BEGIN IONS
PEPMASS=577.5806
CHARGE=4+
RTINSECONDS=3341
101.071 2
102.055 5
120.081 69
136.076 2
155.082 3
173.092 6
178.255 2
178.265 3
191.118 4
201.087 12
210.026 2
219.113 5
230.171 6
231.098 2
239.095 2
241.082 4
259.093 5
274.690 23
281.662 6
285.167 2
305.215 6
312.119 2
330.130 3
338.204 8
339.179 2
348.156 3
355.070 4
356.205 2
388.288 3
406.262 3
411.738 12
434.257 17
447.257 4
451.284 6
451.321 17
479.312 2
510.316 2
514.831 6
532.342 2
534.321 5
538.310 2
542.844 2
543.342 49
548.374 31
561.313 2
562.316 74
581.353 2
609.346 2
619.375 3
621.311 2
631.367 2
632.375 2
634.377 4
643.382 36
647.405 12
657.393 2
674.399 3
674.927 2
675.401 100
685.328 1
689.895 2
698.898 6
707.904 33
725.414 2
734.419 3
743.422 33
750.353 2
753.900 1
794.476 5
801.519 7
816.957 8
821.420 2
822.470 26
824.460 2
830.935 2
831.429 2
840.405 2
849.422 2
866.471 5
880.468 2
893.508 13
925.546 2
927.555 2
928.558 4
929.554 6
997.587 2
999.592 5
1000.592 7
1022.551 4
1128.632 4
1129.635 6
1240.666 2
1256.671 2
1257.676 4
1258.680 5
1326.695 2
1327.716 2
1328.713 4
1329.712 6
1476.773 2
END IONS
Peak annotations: 101.071 is imm(Q), 102.055 is imm(E), 120.081 is imm(F), 155.082 is PG internal, 173.092 is AE-CO internal, 191.118 is FA-CO internal, 201.087 is AE internal, 219.113 is FA internal, 231.098 is EE-CO internal, 241.082 is EE-H2O internal, 259.093 is EE internal, 274.690 is y2²⁺, 285.167 is GAR internal, 305.215 is cleaved tag, 312.119 is AEE-H2O internal, 330.130 is AEE internal, 348.156 is FAE internal, 356.205 is AGAR internal, 406.262 is a1, 434.257 is b1, 451.321 is y1, 479.312 is y6²⁺, 514.831 is y7²⁺, 534.321 is a2, 543.342 is y8²⁺, 548.374 is y2, 562.316 is b2, 634.377 is y10-H2O²⁺, 643.382 is y10²⁺, 647.405 is a3, 657.393 is b3-H2O, 675.401 is b3, 698.898 is y11-H2O²⁺, 707.904 is y11²⁺, 734.419 is y12-H2O²⁺, 743.422 is y12²⁺, 753.900 is b11²⁺, 794.476 is a4, 801.519 is y5, 816.957 is y13²⁺, 822.470 is b4, 830.935 is b13²⁺, 880.468 is b14²⁺, 893.508 is b5, 1022.551 is b6
Best hit: (+304.21)-EQLFAEEAGARPGVPK(+304.21), 99%
Modified residues: a TMTpro tag on the N-terminus and a TMTpro tag on K16; Molecular formula: C91[13C]14H169N23[15N]4O30; Error: +2.3 ppm; Matched intensity: 79%; Backbone bonds with an ion: 13 of 15; Source protein: von Willebrand factor A domain-containing protein 1 (Vwa1, Q8R2Z5); Residues: 122-137; Species: Mus musculus; Observed mass: 2306.293 Da; Order taken from the database: E7-A8, P12-G13

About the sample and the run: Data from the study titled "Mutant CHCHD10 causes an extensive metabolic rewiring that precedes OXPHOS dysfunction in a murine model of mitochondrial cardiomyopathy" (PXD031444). Sample from Mus musculus. Sample conditions: material: heart. The digest was prepared with trypsin. MS2 spectra: HCD, acquired on Orbitrap Fusion Lumos.